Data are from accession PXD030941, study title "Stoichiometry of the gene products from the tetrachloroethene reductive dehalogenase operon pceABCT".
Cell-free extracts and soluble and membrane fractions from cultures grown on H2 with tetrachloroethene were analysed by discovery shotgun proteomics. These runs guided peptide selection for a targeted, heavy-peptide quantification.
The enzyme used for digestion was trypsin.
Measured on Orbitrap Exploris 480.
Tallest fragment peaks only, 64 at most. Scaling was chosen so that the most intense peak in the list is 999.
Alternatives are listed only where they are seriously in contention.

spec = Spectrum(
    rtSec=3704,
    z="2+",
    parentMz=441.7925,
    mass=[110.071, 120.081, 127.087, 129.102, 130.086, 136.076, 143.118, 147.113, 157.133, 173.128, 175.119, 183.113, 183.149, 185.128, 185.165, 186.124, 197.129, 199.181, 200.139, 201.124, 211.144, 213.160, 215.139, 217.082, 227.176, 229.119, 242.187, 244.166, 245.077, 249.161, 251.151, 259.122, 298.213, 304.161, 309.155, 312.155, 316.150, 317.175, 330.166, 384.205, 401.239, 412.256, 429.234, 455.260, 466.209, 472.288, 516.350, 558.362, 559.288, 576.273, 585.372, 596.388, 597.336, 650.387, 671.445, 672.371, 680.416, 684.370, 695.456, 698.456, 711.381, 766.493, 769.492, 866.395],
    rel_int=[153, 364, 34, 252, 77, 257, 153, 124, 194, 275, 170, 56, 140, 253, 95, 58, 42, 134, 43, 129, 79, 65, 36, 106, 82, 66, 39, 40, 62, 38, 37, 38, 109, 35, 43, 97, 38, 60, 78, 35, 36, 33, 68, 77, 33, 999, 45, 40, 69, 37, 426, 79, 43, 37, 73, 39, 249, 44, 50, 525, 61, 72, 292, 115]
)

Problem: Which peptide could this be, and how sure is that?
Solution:
1) LAILPISR (almost certain)

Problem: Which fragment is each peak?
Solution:
* 472.288 = y4
* 698.456 = y6
* 585.372 = y5
* 769.492 = y7
* 185.128 = b2
* 157.133 = a2
* 175.119 = y1
* 298.213 = b3
* 455.260 = y4-NH3

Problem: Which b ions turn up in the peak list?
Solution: b2 and b3.